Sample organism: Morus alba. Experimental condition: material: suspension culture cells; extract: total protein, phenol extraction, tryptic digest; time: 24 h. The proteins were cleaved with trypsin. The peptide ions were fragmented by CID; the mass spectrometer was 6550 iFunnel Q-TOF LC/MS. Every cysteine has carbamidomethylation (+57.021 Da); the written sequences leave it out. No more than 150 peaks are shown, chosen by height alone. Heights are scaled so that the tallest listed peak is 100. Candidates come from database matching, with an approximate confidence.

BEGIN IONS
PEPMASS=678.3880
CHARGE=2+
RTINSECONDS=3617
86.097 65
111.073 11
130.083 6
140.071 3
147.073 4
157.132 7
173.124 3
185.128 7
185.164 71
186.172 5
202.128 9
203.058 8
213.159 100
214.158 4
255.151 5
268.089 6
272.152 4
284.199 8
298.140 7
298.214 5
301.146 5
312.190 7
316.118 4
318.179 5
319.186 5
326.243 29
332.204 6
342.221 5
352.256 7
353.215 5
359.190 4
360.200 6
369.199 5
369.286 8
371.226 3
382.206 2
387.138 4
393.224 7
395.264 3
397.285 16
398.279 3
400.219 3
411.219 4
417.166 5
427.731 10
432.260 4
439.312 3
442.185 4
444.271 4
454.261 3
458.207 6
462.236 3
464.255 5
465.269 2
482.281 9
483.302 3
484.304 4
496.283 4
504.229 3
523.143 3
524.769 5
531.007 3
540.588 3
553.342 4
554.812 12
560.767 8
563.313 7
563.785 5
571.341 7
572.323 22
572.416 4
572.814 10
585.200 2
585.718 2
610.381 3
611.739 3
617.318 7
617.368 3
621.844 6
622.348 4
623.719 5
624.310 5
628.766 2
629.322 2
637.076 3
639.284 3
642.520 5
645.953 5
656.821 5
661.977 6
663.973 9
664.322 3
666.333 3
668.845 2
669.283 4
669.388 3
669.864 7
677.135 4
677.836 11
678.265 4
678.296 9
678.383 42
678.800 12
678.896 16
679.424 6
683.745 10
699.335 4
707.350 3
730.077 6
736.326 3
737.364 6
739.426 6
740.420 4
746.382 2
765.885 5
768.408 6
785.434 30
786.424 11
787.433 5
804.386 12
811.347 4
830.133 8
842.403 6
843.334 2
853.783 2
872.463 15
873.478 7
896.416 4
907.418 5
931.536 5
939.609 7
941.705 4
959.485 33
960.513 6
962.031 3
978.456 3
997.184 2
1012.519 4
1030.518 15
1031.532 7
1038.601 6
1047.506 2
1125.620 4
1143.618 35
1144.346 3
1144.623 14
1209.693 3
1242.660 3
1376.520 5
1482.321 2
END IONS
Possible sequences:
1. IVLASSPAWINGK: 0.99
Modifications: none
Calculated monoisotopic mass: 1354.7609 Da
Precursor mass error: +0.4 ppm
Cleavages seen: 8 of 12
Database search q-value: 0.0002
Precursor neutral mass: 1354.761 Da
Residues the ladder does not order: P7-A8, W9-I10, N11-K13
Assignments: 86.097: Imm-L/I, 157.132: internal-LA-CO, 185.128: internal-LA, 185.164: a2+, 213.159: b2+, 284.199: internal-VLA, 301.146: y3-NH3+, 318.179: y3+, 326.243: b3+, 359.190: internal-LASS, 369.286: a4+, 371.226: internal-VLAS, 393.224: y7++, 397.285: b4+, 427.731: y8-H2O++, 484.304: b5+, 553.342: b6-H2O+, 563.313: y11-H2O++, 571.341: b6+, 621.844: y12++, 622.348: y12++ isotope, 669.388: precursor-H2O++, 669.864: precursor-NH3++, 678.383: precursor++, 739.426: b8+, 768.408: y7-NH3+, 785.434: y7+, 872.463: y8+, 959.485: y9+, 1012.519: y10-H2O+, 1030.518: y10+, 1038.601: b10+, 1125.620: y11-H2O+, 1143.618: y11+, 1144.623: y11+ isotope, 1242.660: y12+